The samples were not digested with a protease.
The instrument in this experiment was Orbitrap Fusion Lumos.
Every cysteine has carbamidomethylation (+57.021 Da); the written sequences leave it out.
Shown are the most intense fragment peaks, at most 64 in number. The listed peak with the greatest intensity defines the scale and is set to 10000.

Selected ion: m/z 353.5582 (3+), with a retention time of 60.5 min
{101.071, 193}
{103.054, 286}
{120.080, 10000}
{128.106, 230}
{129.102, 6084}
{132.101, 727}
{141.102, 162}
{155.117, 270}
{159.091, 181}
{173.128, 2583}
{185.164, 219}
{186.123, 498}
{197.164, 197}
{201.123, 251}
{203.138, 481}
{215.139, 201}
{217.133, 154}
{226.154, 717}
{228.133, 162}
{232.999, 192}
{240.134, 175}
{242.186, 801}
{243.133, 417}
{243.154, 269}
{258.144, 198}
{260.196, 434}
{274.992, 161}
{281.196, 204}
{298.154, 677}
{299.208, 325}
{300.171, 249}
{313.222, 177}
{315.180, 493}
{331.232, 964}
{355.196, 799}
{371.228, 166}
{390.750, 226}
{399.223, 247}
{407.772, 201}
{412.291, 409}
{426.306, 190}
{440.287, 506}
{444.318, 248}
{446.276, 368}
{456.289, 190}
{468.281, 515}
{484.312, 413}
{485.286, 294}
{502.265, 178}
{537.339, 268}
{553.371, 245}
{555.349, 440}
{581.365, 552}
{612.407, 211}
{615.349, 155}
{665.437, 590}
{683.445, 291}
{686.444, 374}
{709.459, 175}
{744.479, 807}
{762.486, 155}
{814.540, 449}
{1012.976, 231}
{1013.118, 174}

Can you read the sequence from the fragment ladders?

From precursor m/z 353.5582 and charge 3+, the neutral mass comes to 1057.653 Da.

Reading from the C-terminal end, the y series starts at water plus a proton (19.018):
y1 132.101: +113.083 = L/I
y2 203.138: +71.037 = A
y3 331.232: +128.094 = K
y4 444.318: +113.086 = L/I
y6 686.444: +242.126 = perhaps E + L/I, or K + N (order unknown)
y7 814.540: +128.096 = K
Delta mass, final y ion to intact peptide (MH+): 244.12 = perhaps F + P, or L/I + M (order unknown)

b series from the N-terminal end, starting value H+ (1.007):
b? 502.265: +501.258 = an open gap
b? 615.349: +113.084 = L/I

The complement of y 686.444 lies 129.04 from b 502.265: E

Putting the steps together: [gap 244.12]KELLKAL. This is not a full sequence. Each L may be isoleucine.

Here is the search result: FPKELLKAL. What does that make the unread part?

- FP: calculated 244.121, observed 244.12
The peptide's calculated mass is 1057.654 Da.

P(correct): 0.99
Interpreted peaks: 120.080: immonium F; 132.101: y1; 203.138: y2; 217.133: a2; 313.222: y3-18; 331.232: y3; 355.196: internal-PKE; 371.228: internal-KEL; 407.772: y7^2; 426.306: y4-18; 444.318: y4; 468.281: internal-PKEL; 484.312: internal-KELL; 502.265: b4; 581.365: internal-PKELL; 615.349: b5; 686.444: y6; 709.459: internal-PKELLK; 814.540: y7